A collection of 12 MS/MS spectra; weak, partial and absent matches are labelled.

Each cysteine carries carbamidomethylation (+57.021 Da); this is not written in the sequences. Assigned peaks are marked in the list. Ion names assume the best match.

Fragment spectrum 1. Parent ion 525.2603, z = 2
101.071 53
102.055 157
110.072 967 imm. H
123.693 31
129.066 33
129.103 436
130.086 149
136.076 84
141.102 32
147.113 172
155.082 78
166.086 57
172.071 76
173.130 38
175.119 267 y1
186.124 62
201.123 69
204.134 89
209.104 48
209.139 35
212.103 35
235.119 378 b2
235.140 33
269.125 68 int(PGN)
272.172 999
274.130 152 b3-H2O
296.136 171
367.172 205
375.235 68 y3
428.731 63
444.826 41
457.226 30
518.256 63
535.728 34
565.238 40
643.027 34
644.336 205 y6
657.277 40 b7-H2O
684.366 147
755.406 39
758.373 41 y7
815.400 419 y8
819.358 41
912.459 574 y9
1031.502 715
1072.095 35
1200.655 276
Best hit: HPGNPGDLSR (0.99)

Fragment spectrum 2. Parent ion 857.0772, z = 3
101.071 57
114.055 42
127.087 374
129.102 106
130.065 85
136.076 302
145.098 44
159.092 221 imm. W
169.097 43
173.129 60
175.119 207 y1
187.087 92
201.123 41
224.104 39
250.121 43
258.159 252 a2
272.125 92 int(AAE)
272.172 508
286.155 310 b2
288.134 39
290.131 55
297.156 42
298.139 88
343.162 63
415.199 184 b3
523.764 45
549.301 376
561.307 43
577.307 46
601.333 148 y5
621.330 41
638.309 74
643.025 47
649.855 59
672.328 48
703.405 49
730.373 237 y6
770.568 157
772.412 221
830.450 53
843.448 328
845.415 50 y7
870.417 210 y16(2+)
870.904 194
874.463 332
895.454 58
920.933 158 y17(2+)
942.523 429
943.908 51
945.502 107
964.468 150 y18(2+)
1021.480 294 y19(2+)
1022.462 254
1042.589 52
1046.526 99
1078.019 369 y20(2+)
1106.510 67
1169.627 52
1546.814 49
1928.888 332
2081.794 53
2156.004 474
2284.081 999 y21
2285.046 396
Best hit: VWEINSTPRPDASAAEDEPEISR (0.90)

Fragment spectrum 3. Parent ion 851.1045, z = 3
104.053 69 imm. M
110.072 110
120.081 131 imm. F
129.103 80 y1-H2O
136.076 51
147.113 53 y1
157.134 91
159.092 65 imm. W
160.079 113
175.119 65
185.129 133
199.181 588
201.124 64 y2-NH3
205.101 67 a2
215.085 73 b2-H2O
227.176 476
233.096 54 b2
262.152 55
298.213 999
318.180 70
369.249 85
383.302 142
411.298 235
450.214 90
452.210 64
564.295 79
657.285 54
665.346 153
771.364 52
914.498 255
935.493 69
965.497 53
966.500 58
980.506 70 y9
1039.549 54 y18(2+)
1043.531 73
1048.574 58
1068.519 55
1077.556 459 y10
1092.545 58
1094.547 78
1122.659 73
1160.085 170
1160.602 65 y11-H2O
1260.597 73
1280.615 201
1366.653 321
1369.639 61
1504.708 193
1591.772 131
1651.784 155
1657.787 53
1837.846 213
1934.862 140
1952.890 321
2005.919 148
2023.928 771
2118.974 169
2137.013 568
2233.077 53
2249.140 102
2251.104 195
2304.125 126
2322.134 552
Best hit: MTAGIAERPFWITPSESQFLAAK (0.90)

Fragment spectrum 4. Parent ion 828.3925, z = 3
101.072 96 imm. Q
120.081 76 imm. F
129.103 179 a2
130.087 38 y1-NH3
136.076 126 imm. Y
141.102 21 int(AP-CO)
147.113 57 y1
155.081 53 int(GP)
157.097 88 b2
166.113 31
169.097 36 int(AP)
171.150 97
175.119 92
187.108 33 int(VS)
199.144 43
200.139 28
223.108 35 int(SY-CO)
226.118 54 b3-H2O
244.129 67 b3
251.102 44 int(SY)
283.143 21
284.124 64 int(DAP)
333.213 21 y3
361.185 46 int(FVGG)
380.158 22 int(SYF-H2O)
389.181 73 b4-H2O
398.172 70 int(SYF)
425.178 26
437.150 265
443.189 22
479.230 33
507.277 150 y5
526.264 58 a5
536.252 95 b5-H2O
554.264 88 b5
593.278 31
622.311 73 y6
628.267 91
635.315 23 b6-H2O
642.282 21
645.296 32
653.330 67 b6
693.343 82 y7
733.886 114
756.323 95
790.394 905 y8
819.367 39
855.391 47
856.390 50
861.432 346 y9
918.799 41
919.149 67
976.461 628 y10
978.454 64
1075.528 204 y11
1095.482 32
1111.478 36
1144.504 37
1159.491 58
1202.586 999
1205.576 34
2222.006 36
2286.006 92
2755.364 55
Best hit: GVSYFVGGGPSSGQQVDAPADSSSVK (0.99)

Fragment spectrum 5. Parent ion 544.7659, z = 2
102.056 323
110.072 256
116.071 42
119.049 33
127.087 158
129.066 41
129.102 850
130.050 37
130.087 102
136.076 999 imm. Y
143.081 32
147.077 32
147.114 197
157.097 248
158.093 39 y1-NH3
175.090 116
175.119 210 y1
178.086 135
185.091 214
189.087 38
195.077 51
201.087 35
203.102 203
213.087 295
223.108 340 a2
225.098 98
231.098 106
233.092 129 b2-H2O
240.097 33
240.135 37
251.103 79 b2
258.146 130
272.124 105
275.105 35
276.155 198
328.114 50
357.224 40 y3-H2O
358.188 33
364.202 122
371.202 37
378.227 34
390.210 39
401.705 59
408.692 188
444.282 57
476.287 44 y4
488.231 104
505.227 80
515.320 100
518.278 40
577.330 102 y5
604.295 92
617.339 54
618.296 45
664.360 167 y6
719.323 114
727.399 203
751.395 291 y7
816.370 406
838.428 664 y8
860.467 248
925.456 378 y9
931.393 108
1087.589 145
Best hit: YSSSSTTSLR (0.99)

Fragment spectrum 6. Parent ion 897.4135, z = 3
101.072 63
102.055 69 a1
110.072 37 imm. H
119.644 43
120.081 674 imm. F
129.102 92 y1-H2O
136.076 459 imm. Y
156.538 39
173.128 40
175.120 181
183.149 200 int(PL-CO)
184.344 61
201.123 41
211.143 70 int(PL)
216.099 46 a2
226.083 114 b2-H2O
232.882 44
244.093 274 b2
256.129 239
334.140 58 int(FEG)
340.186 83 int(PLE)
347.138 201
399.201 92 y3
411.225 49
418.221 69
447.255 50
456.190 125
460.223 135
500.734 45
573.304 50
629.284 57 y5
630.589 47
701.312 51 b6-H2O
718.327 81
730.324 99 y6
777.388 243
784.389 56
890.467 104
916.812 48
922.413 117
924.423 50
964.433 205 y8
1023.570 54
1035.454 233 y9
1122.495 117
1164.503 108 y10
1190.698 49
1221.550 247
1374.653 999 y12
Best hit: ENFTNLTFEGYPLEASFTTEHDK (0.90)

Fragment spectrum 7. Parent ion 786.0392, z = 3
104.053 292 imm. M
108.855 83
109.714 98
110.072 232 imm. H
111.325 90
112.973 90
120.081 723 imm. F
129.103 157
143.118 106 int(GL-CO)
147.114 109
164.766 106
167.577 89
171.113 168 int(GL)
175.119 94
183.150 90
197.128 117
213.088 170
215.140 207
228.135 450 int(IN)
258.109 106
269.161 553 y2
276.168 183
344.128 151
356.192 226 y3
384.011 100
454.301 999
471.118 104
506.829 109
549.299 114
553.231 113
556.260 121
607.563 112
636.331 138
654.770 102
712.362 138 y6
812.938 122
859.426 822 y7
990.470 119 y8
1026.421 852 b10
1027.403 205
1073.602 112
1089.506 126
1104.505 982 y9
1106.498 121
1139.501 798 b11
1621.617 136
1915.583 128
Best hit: VNNHDSSTNGLINMFNELSHL (0.90)

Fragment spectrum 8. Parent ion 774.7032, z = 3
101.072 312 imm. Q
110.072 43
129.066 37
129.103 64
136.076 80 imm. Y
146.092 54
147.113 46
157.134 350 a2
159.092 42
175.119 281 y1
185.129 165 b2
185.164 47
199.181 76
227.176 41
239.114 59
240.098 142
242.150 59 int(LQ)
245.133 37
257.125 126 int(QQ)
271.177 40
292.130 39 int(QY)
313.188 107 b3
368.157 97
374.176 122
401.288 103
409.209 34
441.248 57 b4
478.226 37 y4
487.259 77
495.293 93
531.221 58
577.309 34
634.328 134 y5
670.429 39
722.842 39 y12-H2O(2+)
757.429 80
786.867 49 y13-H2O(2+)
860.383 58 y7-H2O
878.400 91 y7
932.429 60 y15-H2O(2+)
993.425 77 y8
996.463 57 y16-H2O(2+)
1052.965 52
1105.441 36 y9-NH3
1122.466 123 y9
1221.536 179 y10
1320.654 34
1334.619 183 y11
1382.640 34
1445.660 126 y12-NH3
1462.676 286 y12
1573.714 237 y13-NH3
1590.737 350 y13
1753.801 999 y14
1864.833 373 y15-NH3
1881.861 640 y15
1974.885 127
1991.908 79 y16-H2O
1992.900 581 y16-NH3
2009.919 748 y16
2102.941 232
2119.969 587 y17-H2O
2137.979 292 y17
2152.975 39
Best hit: ALQQQYQQLVEDEDRSSER (0.99)

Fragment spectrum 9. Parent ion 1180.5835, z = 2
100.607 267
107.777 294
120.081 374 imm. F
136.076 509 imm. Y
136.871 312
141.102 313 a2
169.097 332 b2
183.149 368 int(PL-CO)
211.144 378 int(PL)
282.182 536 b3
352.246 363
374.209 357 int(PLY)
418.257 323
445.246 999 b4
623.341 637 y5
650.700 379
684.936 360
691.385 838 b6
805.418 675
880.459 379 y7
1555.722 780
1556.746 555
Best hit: APLYFVNPAYDSAAAWEFISK (0.90)

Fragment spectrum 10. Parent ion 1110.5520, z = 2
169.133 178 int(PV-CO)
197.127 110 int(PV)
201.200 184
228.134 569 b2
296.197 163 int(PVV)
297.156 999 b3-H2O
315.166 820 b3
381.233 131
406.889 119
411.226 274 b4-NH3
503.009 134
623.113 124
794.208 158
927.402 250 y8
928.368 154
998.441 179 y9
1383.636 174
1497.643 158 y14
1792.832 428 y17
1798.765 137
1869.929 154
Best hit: INSLPVVDAEALASCFSEAAR (0.90)

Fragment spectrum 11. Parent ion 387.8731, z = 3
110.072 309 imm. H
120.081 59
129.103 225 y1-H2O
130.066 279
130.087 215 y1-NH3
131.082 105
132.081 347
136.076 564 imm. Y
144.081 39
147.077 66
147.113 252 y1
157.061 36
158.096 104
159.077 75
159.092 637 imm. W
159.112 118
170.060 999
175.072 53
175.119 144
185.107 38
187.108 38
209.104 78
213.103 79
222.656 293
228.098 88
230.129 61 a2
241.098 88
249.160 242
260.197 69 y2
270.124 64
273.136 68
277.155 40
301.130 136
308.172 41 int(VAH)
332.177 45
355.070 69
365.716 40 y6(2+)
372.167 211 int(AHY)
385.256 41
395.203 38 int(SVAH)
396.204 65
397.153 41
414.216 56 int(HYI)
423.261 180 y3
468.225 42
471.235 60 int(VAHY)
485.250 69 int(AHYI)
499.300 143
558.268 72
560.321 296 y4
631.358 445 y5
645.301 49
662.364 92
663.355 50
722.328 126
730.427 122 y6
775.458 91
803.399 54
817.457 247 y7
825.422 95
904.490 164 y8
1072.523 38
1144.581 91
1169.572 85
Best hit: WASSVAHYIK (0.99)

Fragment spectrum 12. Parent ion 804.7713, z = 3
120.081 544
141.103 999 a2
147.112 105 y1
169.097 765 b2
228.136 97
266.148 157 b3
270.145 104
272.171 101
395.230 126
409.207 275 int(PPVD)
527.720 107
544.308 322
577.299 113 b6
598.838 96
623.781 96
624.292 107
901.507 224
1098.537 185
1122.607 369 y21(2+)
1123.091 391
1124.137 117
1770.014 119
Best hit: APPPVDPLVELTTLESVHDALAK (0.60)

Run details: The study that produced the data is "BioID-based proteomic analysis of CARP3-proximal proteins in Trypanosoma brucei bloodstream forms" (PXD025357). Taxonomy: Trypanosoma brucei. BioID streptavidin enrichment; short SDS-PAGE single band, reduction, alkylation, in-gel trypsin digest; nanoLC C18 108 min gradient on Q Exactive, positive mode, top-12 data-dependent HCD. The protein sample was treated with trypsin for digestion. The experiment used Q Exactive as its mass spectrometer. Fragment peaks have been charge-reduced to 1+ wherever their charge could be determined.